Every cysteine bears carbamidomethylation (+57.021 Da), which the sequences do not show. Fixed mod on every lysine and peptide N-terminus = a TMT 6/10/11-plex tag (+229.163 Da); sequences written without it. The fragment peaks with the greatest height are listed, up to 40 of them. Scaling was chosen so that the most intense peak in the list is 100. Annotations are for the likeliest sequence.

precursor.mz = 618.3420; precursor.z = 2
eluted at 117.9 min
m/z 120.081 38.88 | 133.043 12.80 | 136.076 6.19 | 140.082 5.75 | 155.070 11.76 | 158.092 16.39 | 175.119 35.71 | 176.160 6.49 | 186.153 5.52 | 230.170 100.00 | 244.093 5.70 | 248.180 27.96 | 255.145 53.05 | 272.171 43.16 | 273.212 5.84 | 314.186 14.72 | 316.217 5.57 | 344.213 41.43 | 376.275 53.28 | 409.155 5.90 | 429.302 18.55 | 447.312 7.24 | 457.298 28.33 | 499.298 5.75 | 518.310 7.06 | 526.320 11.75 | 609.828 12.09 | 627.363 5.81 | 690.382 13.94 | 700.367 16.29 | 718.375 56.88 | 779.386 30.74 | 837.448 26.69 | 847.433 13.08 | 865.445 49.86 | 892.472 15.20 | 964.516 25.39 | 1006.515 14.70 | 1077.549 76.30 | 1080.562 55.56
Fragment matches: 120.08 [imm(F)] | 133.04 [imm(C(cam))] | 158.09 [y1-NH3] | 175.12 [y1] | 230.17 [cleaved tag] | 255.15 [y2-NH3] | 272.17 [y2] | 316.22 [a1] | 344.21 [b1] | 409.16 [int CTF] | 429.30 [a2] | 457.30 [b2] | 518.31 [y4] | 609.83 [prec-NH3 2+] | 690.38 [a4] | 700.37 [b4-H2O] | 718.38 [b4] | 779.39 [y6] | 837.45 [a5] | 847.43 [b5-H2O] | 865.45 [b5] | 892.47 [y7] | 964.52 [b6]
Suggested sequence: NICTFVPR - very strong
Modifications: only the fixed ones | Monoisotopic mass: 1234.6695 Da | Mass error: -0.1 ppm | Bonds covered: 6 of 7 | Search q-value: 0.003 | Protein: Myeloblastin (PRTN3, P24158) | Neutral mass: 1234.669 Da | Stretches of unproven order: C3-T4

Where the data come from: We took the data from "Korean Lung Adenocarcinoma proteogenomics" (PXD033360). Organism of origin: Homo sapiens. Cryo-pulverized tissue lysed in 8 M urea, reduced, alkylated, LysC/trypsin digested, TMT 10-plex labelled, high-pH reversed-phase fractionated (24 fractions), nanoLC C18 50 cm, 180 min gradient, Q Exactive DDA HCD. Sample conditions: material: lung tissue; clinical group: never-smoker lung adenocarcinoma without EGFR or ALK alteration; extract: tryptic peptides, high-pH reversed-phase fraction, global proteome; fraction: 12. Protease used: trypsin. MS instrument: Q Exactive | fragmentation: HCD.